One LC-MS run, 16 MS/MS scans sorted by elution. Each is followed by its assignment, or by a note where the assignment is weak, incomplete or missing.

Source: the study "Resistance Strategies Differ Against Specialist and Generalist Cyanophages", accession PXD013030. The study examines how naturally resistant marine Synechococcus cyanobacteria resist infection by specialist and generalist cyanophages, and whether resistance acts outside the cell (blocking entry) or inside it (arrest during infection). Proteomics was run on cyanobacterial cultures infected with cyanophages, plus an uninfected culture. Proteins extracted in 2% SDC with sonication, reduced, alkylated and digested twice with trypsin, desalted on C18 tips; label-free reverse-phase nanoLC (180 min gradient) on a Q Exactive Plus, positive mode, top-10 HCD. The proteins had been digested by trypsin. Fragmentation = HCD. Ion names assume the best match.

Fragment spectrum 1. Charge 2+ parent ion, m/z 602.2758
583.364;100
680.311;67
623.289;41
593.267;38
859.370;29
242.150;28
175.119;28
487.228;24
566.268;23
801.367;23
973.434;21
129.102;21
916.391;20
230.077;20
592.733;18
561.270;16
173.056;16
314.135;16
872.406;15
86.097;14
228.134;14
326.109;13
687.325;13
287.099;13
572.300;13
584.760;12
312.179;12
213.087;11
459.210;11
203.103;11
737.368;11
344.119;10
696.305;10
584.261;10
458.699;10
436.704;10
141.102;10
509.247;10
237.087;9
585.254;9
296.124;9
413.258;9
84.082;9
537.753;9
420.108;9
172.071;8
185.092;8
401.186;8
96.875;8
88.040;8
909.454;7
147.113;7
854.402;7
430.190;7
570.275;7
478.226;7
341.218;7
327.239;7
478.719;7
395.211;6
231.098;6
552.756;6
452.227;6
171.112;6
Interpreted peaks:
p-H2O++	593.267
y1	175.119
y8++	487.228
y6	801.367
b3-H2O	314.135
y7	872.406
immonium L/I	86.097
y5	687.325
y4	572.300
y2	312.179
b2-H2O	213.087
y3	459.210
a2	203.103
y6-CH4SO	737.368
y7++	436.704
y9++	537.753
y6++	401.186
immonium D	88.040
y8-CH4SO	909.454
y7-H2O	854.402
p-CH4SO++	570.275
y8-H2O++	478.226
y8-NH3++	478.719
b2	231.098
Sequence: ETTANDLM[+15.9949]HR - 0.99
PTMs: oxidation on M8
Cleavages seen: 9 of 9
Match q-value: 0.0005
Order taken from the database: none

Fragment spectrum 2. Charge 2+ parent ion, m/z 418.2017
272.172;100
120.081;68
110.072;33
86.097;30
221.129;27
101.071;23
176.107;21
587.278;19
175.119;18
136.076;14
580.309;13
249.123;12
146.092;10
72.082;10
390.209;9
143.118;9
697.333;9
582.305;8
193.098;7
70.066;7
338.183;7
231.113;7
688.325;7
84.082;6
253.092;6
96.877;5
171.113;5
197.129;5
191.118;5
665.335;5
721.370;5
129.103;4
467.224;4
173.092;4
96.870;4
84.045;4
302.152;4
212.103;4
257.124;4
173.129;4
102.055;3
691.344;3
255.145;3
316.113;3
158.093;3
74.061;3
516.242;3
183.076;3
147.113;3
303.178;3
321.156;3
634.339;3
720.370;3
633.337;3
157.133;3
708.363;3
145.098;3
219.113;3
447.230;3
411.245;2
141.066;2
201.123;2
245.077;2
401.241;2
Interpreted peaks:
y2	272.172
immonium F	120.081
a2	221.129
y5	587.278
y1	175.119
b2	249.123
immonium P	70.066
b2-H2O	231.113
y6	688.325
TA internal	173.092
immonium E-H2O	84.045
b3-H2O	302.152
immonium E	102.055
y2-NH3	255.145
AED internal	316.113
y1-NH3	158.093
immonium T	74.061
y4	516.242
TA-CO internal	145.098
ED internal	245.077
Sequence: FTAEDPR - 0.99
PTMs: none
Cleavages seen: 5 of 6
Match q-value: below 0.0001
Order taken from the database: E4-D5

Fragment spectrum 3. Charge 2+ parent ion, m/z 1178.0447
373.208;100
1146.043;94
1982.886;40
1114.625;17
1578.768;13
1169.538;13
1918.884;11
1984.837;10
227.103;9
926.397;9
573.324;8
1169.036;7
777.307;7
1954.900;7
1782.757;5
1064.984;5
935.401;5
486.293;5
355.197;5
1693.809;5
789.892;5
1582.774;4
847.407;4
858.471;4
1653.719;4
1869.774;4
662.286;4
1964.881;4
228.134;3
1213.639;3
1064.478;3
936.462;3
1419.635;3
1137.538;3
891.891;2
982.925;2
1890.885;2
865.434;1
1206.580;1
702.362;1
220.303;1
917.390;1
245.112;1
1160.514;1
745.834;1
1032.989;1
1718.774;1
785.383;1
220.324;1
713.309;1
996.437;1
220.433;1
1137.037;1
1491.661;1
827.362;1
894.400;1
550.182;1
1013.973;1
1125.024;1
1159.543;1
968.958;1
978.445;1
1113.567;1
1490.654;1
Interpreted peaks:
y3	373.208
p-CH4SO++	1146.043
b18	1982.886
y14	1578.768
p-NH3++	1169.538
b18-CH4SO	1918.884
PE internal	227.103
b17-H2O++	926.397
y5	573.324
p-H2O++	1169.036
b7	777.307
b16	1782.757
y19++ isotope	1064.984
b17++	935.401
y4	486.293
y3-H2O	355.197
y15	1693.809
y14++	789.892
y15++	847.407
b15	1653.719
b17	1869.774
b6	662.286
b18-H2O	1964.881
b2	228.134
y19++	1064.478
y8	936.462
b13	1419.635
b16++	891.891
b18-H2O++	982.925
y7	865.434
y6	702.362
b14++	745.834
b7-CH4SO	713.309
b14 isotope	1491.661
b15++	827.362
y18++	1013.973
y17++	978.445
b14	1490.654
Sequence: VQTAM[+15.9949]DDGATRQEAYESIPEK - 0.99
PTMs: oxidation on M5
Cleavages seen: 11 of 20
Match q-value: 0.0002
Order taken from the database: V1-Q2, M5-D6, G8-E13, P19-K21

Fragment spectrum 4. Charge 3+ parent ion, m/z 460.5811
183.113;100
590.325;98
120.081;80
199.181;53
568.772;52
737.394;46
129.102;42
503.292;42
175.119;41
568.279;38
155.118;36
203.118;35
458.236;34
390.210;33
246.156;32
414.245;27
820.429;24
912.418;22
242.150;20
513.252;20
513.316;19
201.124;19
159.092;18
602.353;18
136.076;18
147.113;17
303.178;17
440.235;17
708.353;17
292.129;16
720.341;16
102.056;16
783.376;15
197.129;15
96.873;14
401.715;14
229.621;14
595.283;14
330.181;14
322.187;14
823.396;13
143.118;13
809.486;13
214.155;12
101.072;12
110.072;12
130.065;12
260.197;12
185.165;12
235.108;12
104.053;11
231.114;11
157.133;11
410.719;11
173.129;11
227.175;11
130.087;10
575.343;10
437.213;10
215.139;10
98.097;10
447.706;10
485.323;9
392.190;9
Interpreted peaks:
a2	199.181
y9-NH3++	568.772
y1	175.119
y9-H2O++	568.279
y7	912.418
y8++	513.252
y2	303.178
y3	440.235
immonium E	102.056
y6	783.376
immonium Q	101.072
immonium H	110.072
b2	227.175
y7-H2O++	447.706
y6++	392.190
Sequence: LLQLEDDLHQR - 0.99
PTMs: none
Cleavages seen: 7 of 10
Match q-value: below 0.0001
Order taken from the database: D6-L8

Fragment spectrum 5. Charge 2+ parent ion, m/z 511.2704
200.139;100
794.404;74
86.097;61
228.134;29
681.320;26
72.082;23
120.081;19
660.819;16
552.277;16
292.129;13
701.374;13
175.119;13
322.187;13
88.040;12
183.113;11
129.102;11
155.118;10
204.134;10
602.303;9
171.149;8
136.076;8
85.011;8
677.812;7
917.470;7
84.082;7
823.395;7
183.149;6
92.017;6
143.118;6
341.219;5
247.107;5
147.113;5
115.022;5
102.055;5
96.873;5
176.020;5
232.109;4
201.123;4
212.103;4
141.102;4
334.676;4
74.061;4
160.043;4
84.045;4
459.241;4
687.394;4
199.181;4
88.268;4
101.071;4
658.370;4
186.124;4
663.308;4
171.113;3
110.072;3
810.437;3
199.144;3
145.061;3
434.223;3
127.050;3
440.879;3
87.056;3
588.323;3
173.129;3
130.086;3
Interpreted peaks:
a2	200.139
y6	794.404
immonium L/I	86.097
b2	228.134
y5	681.320
immonium F	120.081
y4	552.277
y1	175.119
y2	322.187
b3	341.219
immonium E	102.055
immonium T	74.061
immonium E-H2O	84.045
y5-H2O	663.308
a1	87.056
Sequence: NILETEFR - 0.98
PTMs: none
Cleavages seen: 5 of 7
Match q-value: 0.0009
Order taken from the database: N1-I2, T5-E6

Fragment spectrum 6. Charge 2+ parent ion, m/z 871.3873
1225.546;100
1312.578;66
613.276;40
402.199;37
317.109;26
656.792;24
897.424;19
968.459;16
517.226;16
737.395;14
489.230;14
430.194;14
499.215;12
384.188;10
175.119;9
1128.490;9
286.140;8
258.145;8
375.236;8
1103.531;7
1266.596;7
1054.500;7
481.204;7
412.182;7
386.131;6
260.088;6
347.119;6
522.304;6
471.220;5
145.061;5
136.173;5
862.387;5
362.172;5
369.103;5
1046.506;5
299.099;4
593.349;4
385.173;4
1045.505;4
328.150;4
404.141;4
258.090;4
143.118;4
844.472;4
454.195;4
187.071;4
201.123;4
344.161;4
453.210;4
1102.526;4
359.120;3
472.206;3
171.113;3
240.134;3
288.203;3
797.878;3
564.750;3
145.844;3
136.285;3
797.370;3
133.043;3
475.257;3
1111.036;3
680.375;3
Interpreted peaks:
y11	1225.546
y12	1312.578
y11++	613.276
a5	402.199
b4	317.109
y12++	656.792
y8	897.424
y9	968.459
b6	517.226
y7	737.395
a6	489.230
b5	430.194
b6-H2O	499.215
y1	175.119
y10	1128.490
DGI internal	286.140
GIS internal	258.145
y3	375.236
b5-H2O	412.182
b3	260.088
y4	522.304
b2	145.061
p-H2O++	862.387
b4-H2O	299.099
PC[+57.0215] internal	258.090
GI-CO internal	143.118
IS internal	201.123
GI internal	171.113
GIS-H2O internal	240.134
y2	288.203
y10++	564.750
immonium C(cam)	133.043
y6	680.375
Sequence: SGDGISPC[+57.0215]AC[+57.0215]GSAFSLR - 0.99
PTMs: carbamidomethylation on C8 and carbamidomethylation on C10
Cleavages seen: 14 of 16
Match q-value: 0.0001
Order taken from the database: S1-G2, S12-A13

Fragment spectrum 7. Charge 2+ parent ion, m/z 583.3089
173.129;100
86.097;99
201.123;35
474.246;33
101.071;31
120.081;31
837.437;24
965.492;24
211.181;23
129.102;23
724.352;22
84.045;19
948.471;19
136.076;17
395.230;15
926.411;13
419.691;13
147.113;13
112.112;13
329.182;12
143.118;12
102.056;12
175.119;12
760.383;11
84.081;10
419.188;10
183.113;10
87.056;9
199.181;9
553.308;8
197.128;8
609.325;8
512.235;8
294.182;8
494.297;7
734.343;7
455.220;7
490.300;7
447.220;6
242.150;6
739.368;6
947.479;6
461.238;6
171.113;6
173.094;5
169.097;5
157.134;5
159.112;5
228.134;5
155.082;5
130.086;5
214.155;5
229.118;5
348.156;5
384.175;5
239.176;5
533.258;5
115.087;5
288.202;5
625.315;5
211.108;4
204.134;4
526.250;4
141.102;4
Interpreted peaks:
a2	173.129
immonium L/I	86.097
b2	201.123
y8-H2O++	474.246
immonium Q	101.071
immonium F	120.081
y7	837.437
y8	965.492
y1-H2O	129.102
y6	724.352
immonium Q-NH3	84.045
y8-NH3	948.471
y3	395.230
y1	147.113
b3	329.182
immonium K-NH3	84.081
b2-H2O	183.113
y5	609.325
y2	294.182
y4	494.297
IQ internal	242.150
y8-H2O	947.479
y1-NH3	130.086
IQ-CO internal	214.155
LD internal	229.118
Sequence: SIQLDDVTFK - 0.99
PTMs: none
Cleavages seen: 8 of 9
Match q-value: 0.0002
Order taken from the database: S1-I2

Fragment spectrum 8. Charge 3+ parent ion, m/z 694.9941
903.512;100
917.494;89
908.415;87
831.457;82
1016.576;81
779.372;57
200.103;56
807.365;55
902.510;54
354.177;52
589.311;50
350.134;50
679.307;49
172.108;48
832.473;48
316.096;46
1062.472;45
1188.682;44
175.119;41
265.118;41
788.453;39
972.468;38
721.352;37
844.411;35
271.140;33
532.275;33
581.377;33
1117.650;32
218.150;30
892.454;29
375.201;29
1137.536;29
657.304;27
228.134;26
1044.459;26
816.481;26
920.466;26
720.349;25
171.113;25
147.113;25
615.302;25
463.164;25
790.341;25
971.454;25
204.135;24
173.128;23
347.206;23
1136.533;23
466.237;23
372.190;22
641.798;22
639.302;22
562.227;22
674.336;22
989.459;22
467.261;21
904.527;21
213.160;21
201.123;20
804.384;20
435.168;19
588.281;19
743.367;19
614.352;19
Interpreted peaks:
y8	908.415
y7	807.365
y6	679.307
b10	1062.472
y8-CH4SO	844.411
y5	532.275
y2	218.150
b6	657.304
b10-H2O	1044.459
a2	171.113
y1	147.113
y7-NH3	790.341
GSNL internal	372.190
b6-H2O	639.302
y2-NH3	201.123
b7	804.384
y7-CH4SO	743.367
Sequence: TPTLDEFGSNLTQM[+15.9949]ANEAK - 0.99
PTMs: oxidation on M14
Cleavages seen: 9 of 18
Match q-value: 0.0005
Order taken from the database: T1-E6, G8-N10, A15-E17
Probable co-eluting peptide: VGAFVESGDILVGK, charge 2, m/z 695.88; its peaks: y2 204.135, b3 228.134, b4 375.201, y8 788.453, y9 917.494

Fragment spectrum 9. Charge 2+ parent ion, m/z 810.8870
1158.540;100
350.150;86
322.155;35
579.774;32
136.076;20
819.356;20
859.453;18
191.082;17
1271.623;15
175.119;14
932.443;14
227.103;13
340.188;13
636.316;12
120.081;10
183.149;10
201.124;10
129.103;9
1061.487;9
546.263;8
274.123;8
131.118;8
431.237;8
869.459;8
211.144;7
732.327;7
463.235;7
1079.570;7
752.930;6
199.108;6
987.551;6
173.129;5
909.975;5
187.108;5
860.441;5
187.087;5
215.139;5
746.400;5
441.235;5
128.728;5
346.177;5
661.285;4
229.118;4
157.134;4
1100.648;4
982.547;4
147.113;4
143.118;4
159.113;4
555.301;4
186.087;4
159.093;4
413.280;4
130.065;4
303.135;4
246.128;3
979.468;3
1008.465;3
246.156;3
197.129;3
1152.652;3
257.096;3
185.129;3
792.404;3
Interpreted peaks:
y11	1158.540
b2	350.150
a2	322.155
y11++	579.774
immonium Y	136.076
y8	819.356
y12	1271.623
y1	175.119
y9	932.443
PE internal	227.103
LPE internal	340.188
y12++	636.316
LP-CO internal	183.149
LS internal	201.124
y10	1061.487
y5	546.263
y4	431.237
LP internal	211.144
y7	732.327
b3	463.235
PE-CO internal	199.108
LS-CO internal	173.129
y6	661.285
NA internal	186.087
immonium W	159.093
y2	246.156
Sequence: YWLPELSADDNAAR - 0.99
PTMs: none
Cleavages seen: 11 of 13
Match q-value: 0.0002
Order taken from the database: Y1-W2, N11-A12
Probable co-eluting peptide: LC[+57.0215]PIETPEGPNAGLINSLATHAR, charge 3, m/z 811.09; its peaks: b2 274.123, y5 555.301, y8 869.459, y9 982.547, y11 1152.652

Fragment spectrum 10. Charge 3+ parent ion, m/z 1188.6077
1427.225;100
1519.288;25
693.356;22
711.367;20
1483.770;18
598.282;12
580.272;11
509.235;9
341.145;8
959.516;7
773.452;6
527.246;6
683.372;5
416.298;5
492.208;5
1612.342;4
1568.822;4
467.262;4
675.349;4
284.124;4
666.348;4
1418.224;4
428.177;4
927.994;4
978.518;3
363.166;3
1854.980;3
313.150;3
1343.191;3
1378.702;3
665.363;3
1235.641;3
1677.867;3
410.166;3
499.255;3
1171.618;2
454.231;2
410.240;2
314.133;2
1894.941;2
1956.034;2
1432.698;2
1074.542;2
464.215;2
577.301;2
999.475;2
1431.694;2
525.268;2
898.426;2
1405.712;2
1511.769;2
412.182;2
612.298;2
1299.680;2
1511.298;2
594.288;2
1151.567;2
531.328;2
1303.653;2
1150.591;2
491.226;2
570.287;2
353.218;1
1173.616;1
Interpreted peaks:
y26++	1427.225
y28++	1519.288
b8-H2O	693.356
b8	711.367
y27++	1483.770
b7	598.282
b7-H2O	580.272
b6-H2O	509.235
b4	341.145
y8	959.516
y6	773.452
b6	527.246
a8	683.372
y3	416.298
y30++	1612.342
y29++	1568.822
GPE internal	284.124
y26-H2O++	1418.224
b5	428.177
y16++	927.994
y17++	978.518
y16	1854.980
a4	313.150
y24++	1343.191
y25++	1378.702
b5-H2O	410.166
a6	499.255
PES internal	314.133
y17	1956.034
y12 isotope	1432.698
y9	1074.542
y12	1431.694
y4	531.328
y32+++	1150.591
a7	570.287
ALPA internal	353.218
y10	1173.616
Sequence: GGPESVALPASEQSQAVTPVKVEEVDADLEDLKR - 0.99
PTMs: none
Cleavages seen: 17 of 33
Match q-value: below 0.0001
Order taken from the database: P3-E4, S11-V17, P19-V22, A27-D28, L29-E30, L32-R34

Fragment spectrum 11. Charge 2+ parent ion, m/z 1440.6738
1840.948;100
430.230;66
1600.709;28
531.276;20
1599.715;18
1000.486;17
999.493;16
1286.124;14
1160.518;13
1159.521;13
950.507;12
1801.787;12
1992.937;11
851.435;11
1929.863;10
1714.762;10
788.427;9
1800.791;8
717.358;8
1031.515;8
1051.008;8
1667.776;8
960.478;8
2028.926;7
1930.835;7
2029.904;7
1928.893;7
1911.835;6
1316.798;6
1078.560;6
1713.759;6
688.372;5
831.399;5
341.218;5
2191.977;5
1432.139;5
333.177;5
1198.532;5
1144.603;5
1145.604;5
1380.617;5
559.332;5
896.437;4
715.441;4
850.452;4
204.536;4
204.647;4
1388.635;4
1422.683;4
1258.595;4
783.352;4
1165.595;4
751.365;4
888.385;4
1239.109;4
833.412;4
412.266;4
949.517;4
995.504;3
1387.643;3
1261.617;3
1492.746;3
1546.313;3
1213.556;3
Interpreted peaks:
y18	1992.937
y15	1667.776
p-NH3++	1432.139
y3	333.177
y12	1380.617
b8-H2O	783.352
y7	751.365
b12	1213.556
Sequence: LVADEESGSPEVSTVEEEELSALM[+15.9949]GEK - 0.60 or something unlisted - 0.40

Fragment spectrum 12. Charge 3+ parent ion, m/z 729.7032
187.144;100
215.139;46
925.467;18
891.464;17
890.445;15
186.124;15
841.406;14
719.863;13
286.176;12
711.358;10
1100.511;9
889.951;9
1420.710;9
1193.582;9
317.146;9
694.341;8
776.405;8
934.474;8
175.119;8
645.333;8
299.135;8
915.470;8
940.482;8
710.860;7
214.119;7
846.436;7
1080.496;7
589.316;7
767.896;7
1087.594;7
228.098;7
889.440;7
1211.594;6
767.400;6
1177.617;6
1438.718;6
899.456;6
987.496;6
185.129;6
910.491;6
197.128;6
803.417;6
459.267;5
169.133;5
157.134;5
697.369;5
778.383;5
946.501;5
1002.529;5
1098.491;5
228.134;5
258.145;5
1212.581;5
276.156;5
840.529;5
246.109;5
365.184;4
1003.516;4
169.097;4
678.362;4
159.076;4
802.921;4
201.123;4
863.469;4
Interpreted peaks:
b8	891.464
a2	186.124
y7	841.406
y9	1100.511
y6	694.341
y8	940.482
b2	214.119
b10	1087.594
y17++	987.496
b7	778.383
y3	365.184
a8	863.469
Sequence: NVAQLHDLPVC[+57.0215]VFSLEMSK - 0.90
PTMs: carbamidomethylation on C11
Cleavages seen: 8 of 18
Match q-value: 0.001
Order taken from the database: N1-V2, A3-D7, P9-V10, S14-E16, M17-K19

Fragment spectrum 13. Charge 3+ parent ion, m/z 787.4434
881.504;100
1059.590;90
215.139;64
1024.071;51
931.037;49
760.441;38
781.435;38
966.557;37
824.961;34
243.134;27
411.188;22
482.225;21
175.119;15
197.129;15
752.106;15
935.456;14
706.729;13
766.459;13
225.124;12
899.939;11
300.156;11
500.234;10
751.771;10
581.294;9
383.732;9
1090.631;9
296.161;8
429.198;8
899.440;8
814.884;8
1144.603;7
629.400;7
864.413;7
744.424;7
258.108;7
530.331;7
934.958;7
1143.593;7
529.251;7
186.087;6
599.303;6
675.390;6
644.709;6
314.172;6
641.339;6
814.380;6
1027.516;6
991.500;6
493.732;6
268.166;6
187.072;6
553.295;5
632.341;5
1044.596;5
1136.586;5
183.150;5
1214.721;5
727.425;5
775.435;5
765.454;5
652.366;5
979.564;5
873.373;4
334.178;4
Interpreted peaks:
y15++	881.504
y19++	1059.590
a2	215.139
y18++	1024.071
y16++	931.037
y13++	760.441
p-H2O+++	781.435
y17++	966.557
y14++	824.961
b2	243.134
b4-H2O	411.188
b5-H2O	482.225
y1	175.119
y19+++	706.729
y6	766.459
b2-H2O	225.124
LAD internal	300.156
b5	500.234
b6-H2O	581.294
y6++	383.732
b3-H2O	296.161
b4	429.198
y5	629.400
y20+++	744.424
EQ internal	258.108
y4	530.331
QG internal	186.087
b6	599.303
y11++	675.390
b3	314.172
AD internal	187.072
Sequence: ELADAVLEGLREQGIHVLLER - 0.90
PTMs: none
Cleavages seen: 13 of 20
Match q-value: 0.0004
Order taken from the database: G9-L10, R11-I15, L18-E20

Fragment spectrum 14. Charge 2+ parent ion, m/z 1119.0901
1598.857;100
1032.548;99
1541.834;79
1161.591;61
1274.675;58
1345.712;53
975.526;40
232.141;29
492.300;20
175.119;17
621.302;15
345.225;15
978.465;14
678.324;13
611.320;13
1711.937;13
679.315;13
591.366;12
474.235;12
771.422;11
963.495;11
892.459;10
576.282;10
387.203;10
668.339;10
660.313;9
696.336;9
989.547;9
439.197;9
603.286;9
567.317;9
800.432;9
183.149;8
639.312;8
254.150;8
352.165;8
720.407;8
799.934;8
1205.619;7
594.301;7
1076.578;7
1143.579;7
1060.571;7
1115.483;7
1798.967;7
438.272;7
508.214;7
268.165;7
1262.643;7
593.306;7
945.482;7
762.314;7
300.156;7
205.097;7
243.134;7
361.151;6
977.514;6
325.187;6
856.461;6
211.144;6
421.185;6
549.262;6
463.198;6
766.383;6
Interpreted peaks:
y16	1598.857
y10	1032.548
y15	1541.834
y11	1161.591
y12	1274.675
y13	1345.712
y9	975.526
y2	232.141
y1	175.119
b6-H2O	621.302
y3	345.225
b7-H2O	678.324
a6	611.320
y17	1711.937
y5	591.366
y15++	771.422
b10	963.495
b9	892.459
a7	668.339
b7	696.336
b4	439.197
PVALEG internal	567.317
y16++ isotope	800.432
b6	639.312
GPV internal	254.150
b3	352.165
y6	720.407
y16++	799.934
b12	1205.619
b11	1076.578
y11-H2O	1143.579
y18	1798.967
b5-H2O	508.214
LGP internal	268.165
b13	1262.643
b10-H2O	945.482
LEG internal	300.156
b2	205.097
LE internal	243.134
GPVA internal	325.187
b4-H2O	421.185
Sequence: FGFSSLGPVALEGPGTEVFLGR - 0.99
PTMs: none
Cleavages seen: 16 of 21
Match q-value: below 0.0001
Order taken from the database: F1-G2, P8-V9, P14-T16, V18-F19

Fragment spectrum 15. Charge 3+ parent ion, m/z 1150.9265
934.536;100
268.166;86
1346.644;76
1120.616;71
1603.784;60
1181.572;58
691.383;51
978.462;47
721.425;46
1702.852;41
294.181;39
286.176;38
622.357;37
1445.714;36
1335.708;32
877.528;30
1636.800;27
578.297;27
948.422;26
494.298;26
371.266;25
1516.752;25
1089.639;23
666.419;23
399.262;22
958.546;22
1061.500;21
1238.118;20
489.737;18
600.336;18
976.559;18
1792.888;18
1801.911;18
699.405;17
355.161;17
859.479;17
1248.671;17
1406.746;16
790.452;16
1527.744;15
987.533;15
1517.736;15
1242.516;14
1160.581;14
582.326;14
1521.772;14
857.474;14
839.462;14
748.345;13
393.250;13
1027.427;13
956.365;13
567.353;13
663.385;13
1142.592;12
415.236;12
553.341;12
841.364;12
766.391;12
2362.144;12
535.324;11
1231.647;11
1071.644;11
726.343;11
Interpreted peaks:
y9	934.536
b3-H2O	268.166
y10	1120.616
y22++	1181.572
PAVFYL internal	691.383
y6	721.425
y2	294.181
b3	286.176
y5	622.357
y12	1335.708
y15	1636.800
PAVFY internal	578.297
y4	494.298
a4	371.266
b10	1089.639
b7	666.419
b4	399.262
b9-H2O	958.546
y23++	1238.118
b9	976.559
y17	1792.888
PEQ internal	355.161
y11	1248.671
y13	1406.746
y14	1521.772
y3	393.250
b6	567.353
PAVF internal	415.236
y22	2362.144
y11-NH3	1231.647
Sequence: VSVIPAVFYLPEQSQGVDDASQWGGVVQTVFK - 0.99
PTMs: none
Cleavages seen: 19 of 31
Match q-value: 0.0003
Order taken from the database: V1-V3, P5-A6, F8-Y9, P11-Q15, G16-V17, G24-V26, F31-K32

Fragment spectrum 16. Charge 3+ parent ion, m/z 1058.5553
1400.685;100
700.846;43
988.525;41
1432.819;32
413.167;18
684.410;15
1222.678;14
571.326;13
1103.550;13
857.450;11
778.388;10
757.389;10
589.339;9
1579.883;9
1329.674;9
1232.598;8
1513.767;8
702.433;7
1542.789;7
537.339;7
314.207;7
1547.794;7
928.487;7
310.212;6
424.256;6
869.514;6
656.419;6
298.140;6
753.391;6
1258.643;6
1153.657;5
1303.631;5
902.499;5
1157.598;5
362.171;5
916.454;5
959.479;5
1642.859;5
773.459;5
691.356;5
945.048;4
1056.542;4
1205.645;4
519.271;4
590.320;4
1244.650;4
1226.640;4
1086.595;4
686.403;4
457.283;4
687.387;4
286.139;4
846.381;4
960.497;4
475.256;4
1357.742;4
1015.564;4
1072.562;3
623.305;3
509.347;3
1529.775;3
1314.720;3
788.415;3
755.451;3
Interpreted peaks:
y13	1400.685
y13++	700.846
y9	988.525
PAED internal	413.167
b7-H2O	684.410
b6-H2O	571.326
y10	1103.550
y7	778.388
y14++	757.389
b6	589.339
y11	1232.598
y14	1513.767
b3	314.207
b16	1547.794
PAE internal	298.140
y12	1303.631
b9	902.499
b17-H2O	1642.859
b8	773.459
y6	691.356
y4	519.271
b13-H2O	1244.650
IDG internal	286.139
b14-H2O	1357.742
PAEDPI internal	623.305
b16-H2O	1529.775
b8-H2O	755.451
Sequence: SLLFGAIAEGTTTIDGLLPAEDPISTAAC[+57.0215]LR - 0.90
PTMs: carbamidomethylation on C29
Cleavages seen: 14 of 30
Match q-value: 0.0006
Order taken from the database: S1-L3, F4-A6, I7-A8, G10-G16, P23-I24, T26-A27, A28-R31